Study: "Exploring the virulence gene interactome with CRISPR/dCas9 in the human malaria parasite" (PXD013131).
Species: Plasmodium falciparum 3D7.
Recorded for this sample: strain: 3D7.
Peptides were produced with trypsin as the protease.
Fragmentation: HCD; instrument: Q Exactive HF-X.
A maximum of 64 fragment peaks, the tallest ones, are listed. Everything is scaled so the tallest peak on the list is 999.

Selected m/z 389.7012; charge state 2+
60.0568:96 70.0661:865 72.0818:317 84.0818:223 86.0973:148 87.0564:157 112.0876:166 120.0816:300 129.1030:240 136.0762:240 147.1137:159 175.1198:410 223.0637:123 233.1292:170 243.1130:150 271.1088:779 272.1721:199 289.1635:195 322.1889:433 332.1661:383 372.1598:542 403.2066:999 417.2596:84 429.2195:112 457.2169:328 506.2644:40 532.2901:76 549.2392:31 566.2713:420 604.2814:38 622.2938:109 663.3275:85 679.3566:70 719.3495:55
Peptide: RGGGEFR
Match confidence: very likely, 85%
Alternatives: none close
Calculated monoisotopic mass: 777.3882 Da
Share of listed intensity explained: 22%
Protein: Single-strand telomeric DNA-binding protein GBP2, putative (PF3D7_1006800, Q8IJX3)
Species: Plasmodium falciparum
Stretches of unproven order: G2-E5
Fragment matches: [(175.1198, "y1+"), (322.1889, "y2+"), (622.2938, "y6+"), (457.2169, "b5+"), (604.2814, "b6+"), (429.2195, "a5+"), (112.0876, "Imm-R-NH3"), (120.0816, "Imm-F")]